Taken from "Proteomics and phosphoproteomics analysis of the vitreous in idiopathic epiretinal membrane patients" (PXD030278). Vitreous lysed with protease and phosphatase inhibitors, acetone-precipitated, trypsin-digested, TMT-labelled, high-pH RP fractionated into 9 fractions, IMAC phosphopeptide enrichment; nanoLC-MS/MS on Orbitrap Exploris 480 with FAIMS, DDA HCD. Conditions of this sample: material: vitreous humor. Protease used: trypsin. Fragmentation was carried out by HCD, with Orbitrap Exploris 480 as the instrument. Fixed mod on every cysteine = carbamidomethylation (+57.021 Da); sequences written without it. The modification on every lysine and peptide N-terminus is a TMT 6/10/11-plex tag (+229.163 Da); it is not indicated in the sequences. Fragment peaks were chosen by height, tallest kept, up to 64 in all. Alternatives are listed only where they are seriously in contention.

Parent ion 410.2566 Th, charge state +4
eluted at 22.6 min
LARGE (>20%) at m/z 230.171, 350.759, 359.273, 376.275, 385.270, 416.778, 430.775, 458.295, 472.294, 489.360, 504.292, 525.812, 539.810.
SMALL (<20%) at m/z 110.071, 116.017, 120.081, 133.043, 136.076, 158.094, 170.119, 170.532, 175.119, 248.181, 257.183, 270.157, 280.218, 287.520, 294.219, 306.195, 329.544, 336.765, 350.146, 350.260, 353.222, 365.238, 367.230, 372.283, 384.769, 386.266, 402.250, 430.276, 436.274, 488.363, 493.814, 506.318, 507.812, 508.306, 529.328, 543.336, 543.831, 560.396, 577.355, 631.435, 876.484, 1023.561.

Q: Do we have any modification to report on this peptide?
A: Yes, it has oxidation on M4.

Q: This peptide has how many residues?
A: It has 8 residues.

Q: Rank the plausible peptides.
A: KLCM[Oxidation]AALK, probability 99%

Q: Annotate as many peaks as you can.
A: 376.275 [y1+], 489.360 [y2+], 560.396 [y3+], 631.435 [y4+], 294.219 [b1++], 350.759 [b2++], 430.775 [b3++], 504.292 [b4++], 539.810 [b5++], 133.043 [immonium C(cam)], 230.171 [cleaved tag]

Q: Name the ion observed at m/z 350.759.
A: The signal at m/z 350.759 is annotated b2++: the first 2 residues (KL), charge 2+.